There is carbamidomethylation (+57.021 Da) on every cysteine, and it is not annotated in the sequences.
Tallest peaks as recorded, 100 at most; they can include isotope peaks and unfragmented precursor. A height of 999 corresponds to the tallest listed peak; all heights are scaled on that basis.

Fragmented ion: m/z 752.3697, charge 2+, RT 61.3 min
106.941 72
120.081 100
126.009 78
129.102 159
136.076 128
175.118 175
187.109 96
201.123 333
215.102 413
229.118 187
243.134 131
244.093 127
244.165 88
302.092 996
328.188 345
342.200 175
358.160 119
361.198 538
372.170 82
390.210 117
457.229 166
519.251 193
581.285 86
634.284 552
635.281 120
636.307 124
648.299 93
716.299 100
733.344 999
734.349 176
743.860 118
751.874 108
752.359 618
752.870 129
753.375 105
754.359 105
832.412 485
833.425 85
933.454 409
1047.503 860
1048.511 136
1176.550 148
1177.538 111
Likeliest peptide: VDLENTVVDESQR (prob. 99%)
Modified residues: none
Calculated monoisotopic mass: 1502.7213 Da
Matched intensity: 63%
Backbone bonds with an ion: 10 of 12
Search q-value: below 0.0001
Residues the ladder does not order: V1-D2, S11-Q12
Marked peaks:
175.118 → y1
187.109 → a2
201.123 → internal TV
215.102 → b2
229.118 → internal DL
243.134 → internal LE
244.093 → internal EN
328.188 → b3
358.160 → internal DLE
390.210 → y3
457.229 → b4
519.251 → y4
634.284 → y5
635.281 → y5 isotope
636.307 → y11-H2O++
733.344 → y6
734.349 → y6 isotope
743.860 → parent-NH3++
754.359 → b7-NH3
832.412 → y7
933.454 → y8
1047.503 → y9
1048.511 → y9 isotope
1176.550 → y10

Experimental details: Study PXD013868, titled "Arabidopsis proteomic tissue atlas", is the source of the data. In terms of species, the sample is from Arabidopsis thaliana. Peptides were generated by digestion with trypsin. Spectra were acquired by HCD fragmentation; the instrument was Q Exactive HF.